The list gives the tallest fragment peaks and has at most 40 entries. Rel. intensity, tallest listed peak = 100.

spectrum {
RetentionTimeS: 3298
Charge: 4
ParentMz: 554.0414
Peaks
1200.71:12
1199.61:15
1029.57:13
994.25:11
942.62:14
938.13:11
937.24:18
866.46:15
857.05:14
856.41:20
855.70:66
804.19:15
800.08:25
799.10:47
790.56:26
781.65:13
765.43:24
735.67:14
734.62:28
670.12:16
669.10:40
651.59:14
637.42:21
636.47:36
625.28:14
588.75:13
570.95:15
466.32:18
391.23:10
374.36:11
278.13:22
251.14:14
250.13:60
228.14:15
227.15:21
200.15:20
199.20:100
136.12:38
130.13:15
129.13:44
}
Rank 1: LINYIEMHGLYTEGIYRK - 0.99
Mods: none | Precursor mass error: +0.6 ppm | Matched intensity: 60% | Bond coverage: 12 of 17 | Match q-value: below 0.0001 | From protein: Unconventional myosin-IXa (Myo9a, Q8C170) | Neutral mass: 2212.136 Da | Order taken from the database: G9-L10, G14-I15, Y16-K18
Explained peaks:
199.20 → a(2)
855.70 → y(14)^2+
799.10 → y(13)^2+
129.13 → y(1)-18
669.10 → y(11)^2+
136.12 → immonium Y
636.47 → y(5)
734.62 → y(12)^2+
765.43 → y(6)
227.15 → b(2)
937.24 → y(15)^2+
466.32 → y(3)
866.46 → y(7)
1199.61 → y(10)
570.95 → y(14)^3+
625.28 → y(15)^3+
1029.57 → y(8)
1200.71 → y(10) iso1
994.25 → y(16)^2+

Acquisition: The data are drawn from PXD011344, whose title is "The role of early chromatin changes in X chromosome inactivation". The material is from Mus musculus. Sample details: strain: TX1072 female embryonic stem cell line or derived clone; material: embryonic stem cell nuclear extract; extract: anti-FLAG immunoprecipitation, on-bead digest. The sample was digested using trypsin. Instrument: Orbitrap Fusion; fragmentation: HCD. Fragments were measured at unit resolution, so match them within 0.5 m/z.